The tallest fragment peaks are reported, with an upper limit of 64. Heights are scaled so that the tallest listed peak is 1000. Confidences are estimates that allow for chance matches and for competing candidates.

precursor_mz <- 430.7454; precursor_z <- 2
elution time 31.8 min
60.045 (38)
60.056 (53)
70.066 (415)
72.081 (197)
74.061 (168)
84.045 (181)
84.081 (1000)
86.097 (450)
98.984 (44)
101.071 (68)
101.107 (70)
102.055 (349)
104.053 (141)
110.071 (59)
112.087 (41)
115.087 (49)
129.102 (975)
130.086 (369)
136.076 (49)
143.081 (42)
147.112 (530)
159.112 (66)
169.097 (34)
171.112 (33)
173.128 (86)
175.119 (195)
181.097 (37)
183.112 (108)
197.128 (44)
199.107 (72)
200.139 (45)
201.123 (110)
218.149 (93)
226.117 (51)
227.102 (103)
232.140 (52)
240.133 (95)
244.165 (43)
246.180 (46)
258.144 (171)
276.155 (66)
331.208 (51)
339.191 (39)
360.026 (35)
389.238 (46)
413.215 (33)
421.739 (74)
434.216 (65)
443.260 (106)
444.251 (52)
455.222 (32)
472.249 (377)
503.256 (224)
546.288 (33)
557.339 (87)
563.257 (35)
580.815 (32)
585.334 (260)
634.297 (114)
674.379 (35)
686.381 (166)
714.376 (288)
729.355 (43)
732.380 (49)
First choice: RVSELEK
Assignment confidence: 0.75
Competing matches: another sequence or form (0.25)
Observed mass: 859.476 Da
Peak labels:
- 60.045: imm(S)
- 72.081: imm(V)
- 84.045: imm(E-H2O)
- 84.081: imm(K-NH3)
- 86.097: imm(L/I)
- 101.107: imm(K)
- 102.055: imm(E)
- 112.087: imm(R-NH3)
- 129.102: y1-H2O
- 130.086: y1-NH3
- 147.112: y1
- 258.144: y2-H2O
- 276.155: y2
- 389.238: y3
- 421.739: parent-H2O++
- 455.222: b4-NH3
- 472.249: b4
- 557.339: a5
- 585.334: b5
- 686.381: a6
- 714.376: b6

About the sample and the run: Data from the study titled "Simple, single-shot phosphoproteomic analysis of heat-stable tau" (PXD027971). The study covers Macaca mulatta and Rattus norvegicus. Recorded for this sample: material: dorsolateral prefrontal cortex; time: 25.3 years of age; age group: aged; extract: heat-stable fraction, total lysate (unenriched). Proteolytic enzyme: trypsin. MS/MS acquired on Q Exactive.